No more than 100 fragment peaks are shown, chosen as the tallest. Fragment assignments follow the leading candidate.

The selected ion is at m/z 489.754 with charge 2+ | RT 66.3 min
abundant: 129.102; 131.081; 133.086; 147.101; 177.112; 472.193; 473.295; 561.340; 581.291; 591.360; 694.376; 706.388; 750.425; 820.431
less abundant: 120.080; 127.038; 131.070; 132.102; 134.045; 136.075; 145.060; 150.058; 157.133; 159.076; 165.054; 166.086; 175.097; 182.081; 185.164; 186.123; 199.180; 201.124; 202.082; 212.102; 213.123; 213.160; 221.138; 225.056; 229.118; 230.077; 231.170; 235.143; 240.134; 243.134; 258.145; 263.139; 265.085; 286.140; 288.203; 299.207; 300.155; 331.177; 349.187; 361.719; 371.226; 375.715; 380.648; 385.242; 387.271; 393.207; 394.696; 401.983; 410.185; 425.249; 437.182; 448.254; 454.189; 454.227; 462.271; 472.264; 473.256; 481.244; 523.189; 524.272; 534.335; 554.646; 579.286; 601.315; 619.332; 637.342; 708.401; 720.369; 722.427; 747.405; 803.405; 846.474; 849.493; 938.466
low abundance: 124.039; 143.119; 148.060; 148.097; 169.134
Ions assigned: 132.102 [y1 +L] | 288.203 [y2 +R] | 387.271 [y3 +V] | 534.335 [y4 +F] | 591.360 [y5 +G] | 706.388 [y6 +D] | 820.431 [y7 +N] | 159.076 [b2 +SA] | 803.405 [y7-NH3] | 131.081 [a2] | 481.244 [p-NH3²⁺] | 120.080 [Imm-F]
Peptide call: SANDGFVRL
ID confidence: almost certain, 99%
Mods: none | Formula: C42H67N13O14 | Theoretical neutral mass: 977.4930 Da | Explained intensity: 23% | Cleavages seen: 7 of 8 | Protein match: Heterogeneous nuclear ribonucleoprotein F (HNRNPF, P52597) | Organism: Homo sapiens | Stretches of unproven order: S1-A2

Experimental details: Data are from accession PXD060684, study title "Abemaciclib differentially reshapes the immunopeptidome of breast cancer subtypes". Sample source (organism): Homo sapiens. Experimental condition: strain: CAMA-1; material: cell line; health: breast adenocarcinoma (HR+); treatment: abemaciclib. Enzyme: none (no digestion step). Acquisition was done on LTQ FT.